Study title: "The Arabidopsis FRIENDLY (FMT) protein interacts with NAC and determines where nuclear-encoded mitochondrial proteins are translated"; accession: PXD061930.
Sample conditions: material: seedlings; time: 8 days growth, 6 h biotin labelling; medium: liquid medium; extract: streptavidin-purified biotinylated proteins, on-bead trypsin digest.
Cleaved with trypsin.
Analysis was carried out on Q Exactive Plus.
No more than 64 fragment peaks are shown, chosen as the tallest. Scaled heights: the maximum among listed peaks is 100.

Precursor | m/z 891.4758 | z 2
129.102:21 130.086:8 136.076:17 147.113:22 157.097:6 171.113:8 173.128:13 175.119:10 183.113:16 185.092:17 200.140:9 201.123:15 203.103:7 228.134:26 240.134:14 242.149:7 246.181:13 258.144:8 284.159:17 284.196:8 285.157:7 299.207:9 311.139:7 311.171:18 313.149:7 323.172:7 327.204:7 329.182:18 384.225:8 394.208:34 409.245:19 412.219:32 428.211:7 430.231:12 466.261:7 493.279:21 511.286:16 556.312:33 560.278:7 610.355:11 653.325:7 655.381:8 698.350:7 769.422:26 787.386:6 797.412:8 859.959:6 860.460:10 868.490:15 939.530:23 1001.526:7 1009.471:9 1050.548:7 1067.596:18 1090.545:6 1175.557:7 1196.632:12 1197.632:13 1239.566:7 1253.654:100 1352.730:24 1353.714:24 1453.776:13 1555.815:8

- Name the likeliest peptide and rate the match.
  AGVTTVGEQAVNVFYVK 0.99

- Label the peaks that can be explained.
  y11: 1253.654
y4: 556.312
b5-18: 412.219
b3: 228.134
y6: 769.422
y12: 1352.730
y8: 939.530
y1: 147.113
y1-18: 129.102
y3: 409.245
b4-18: 311.171
y9: 1067.596
b4: 329.182
TT-18 internal: 185.092
immonium Y: 136.076
VT-18 internal: 183.113
b6-18: 511.286
y7: 868.490
VT internal: 201.123
GVT-18 internal: 240.134
y10 13C: 1197.632
y2: 246.181
VT-28 internal: 173.128
y13: 1453.776
y10: 1196.632
b5: 430.231
a3: 200.140
y1-17: 130.086
AV internal: 171.113
AVNV internal: 384.225
y5: 655.381
GVT internal: 258.144
FY internal: 311.139
EQAV internal: 428.211
AVN internal: 285.157
y9-17: 1050.548
TT internal: 203.103
GV internal: 157.097